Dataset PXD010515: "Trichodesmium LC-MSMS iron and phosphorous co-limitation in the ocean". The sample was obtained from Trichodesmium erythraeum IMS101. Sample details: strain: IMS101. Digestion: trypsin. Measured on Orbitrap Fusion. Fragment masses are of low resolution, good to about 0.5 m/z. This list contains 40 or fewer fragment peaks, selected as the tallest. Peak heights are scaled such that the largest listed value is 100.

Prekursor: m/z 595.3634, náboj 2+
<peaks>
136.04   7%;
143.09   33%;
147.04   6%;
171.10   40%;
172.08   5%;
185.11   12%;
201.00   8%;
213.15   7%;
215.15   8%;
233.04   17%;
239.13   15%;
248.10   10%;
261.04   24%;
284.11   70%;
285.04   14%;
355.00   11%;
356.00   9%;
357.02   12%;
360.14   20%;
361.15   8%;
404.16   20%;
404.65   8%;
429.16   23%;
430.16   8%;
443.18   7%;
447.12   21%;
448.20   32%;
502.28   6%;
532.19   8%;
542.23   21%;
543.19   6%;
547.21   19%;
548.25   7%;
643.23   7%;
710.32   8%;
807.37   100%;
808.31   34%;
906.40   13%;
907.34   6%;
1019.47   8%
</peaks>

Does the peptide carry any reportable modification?
Modifications to report: none.

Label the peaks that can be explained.
147.04 -> y1, 248.10 -> y2, 361.15 -> y3, 448.20 -> y4, 547.21 -> y5, 710.32 -> y6, 807.37 -> y7, 404.16 -> y7^2, 906.40 -> y8, 1019.47 -> y9, 171.10 -> b2, 284.11 -> b3, 643.23 -> b6, 143.09 -> a2, 136.04 -> Y immonium, 548.25 -> y5 13C, 808.31 -> y7 13C, 907.34 -> y8 13C

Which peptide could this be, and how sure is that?
AVLVPYVSITK (confident, 99%)

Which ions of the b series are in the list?
b2, b3 and b6.

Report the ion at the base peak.
Peak m/z 807.37 -> y7: the last 7 residues (PYVSITK), charge 1+.

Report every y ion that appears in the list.
y1, y2, y3, y4, y5, y6, y7, y8 and y9.